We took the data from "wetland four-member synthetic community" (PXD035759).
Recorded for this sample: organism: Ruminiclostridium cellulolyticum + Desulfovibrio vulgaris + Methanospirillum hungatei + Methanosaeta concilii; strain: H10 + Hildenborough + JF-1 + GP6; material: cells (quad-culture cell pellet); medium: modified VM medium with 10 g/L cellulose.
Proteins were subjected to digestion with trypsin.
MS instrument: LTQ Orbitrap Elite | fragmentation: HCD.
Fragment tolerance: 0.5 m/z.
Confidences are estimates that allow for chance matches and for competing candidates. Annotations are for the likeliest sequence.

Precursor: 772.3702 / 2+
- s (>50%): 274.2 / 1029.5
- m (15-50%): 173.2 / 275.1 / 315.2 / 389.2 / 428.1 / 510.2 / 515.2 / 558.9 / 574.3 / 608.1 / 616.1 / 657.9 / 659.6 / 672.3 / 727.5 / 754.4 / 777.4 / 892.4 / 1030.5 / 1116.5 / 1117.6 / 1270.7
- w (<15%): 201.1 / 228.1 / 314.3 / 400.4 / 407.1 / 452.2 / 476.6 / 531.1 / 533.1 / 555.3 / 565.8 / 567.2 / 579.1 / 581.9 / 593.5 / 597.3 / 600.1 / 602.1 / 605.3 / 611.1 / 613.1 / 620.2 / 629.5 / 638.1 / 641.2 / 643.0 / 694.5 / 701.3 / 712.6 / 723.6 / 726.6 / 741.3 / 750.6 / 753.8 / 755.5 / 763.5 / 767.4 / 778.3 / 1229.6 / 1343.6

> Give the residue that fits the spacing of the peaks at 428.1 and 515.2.
That is a gap of 87.1, so it matches serine (S) (residue mass 87.0).

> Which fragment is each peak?
a2+ 173.2, b2+ 201.1, y2+ 274.2, b3+ 315.2, y3+ 389.2, a4+ 400.4, b4+ 428.1, b5+ 515.2, y10++ 558.9, y5+ 605.3, y12++ 672.3, p-H2O++ 763.5, b7+ 767.4, y7+ 777.4, y7+ isotope 778.3, y8+ 892.4, y9+ 1029.5, y9+ isotope 1030.5, y10+ 1116.5, y10+ isotope 1117.6, y11+ 1229.6, b12+ 1270.7, y12+ 1343.6

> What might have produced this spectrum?
1. TVNLSHDATTDDVR (99%)